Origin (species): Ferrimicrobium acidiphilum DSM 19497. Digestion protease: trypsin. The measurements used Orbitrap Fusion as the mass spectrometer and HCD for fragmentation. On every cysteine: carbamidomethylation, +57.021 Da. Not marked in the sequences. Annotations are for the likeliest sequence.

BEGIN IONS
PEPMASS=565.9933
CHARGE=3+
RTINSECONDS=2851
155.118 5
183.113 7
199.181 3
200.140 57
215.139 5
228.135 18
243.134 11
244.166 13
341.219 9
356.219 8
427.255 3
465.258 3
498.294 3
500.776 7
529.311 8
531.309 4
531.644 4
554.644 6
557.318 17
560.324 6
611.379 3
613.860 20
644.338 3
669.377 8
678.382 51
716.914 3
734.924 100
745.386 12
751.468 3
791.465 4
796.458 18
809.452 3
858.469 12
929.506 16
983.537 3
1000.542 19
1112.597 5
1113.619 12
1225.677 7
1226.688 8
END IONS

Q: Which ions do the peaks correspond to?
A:
200.140	a2
215.139	int(LT)
228.135	b2
243.134	int(LE)
244.166	y2
341.219	b3
356.219	int(LLE)
427.255	int(EILA)
465.258	y8++
500.776	y9++
529.311	y4
557.318	y10++
560.324	precursor-NH3+++
613.860	y11++
644.338	y5
669.377	y12-H2O++
678.382	y12++
734.924	y13++
745.386	y6
791.465	y14++
858.469	y7
929.506	y8
1000.542	y9
1113.619	y10

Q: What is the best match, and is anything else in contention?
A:
  NLLEILAALTDREPK | 99%

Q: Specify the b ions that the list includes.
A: b2 and b3.

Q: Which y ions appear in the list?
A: y2, y4, y5, y6, y7, y8, y9, y10, y11, y12, y13 and y14.

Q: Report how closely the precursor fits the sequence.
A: We calculate m/z 565.9928, so the error is +0.8 ppm.

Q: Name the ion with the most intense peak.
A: The peak at m/z 734.924 is assigned to y13++, which represents the last 13 residues (LEILAALTDREPK), charge 2+.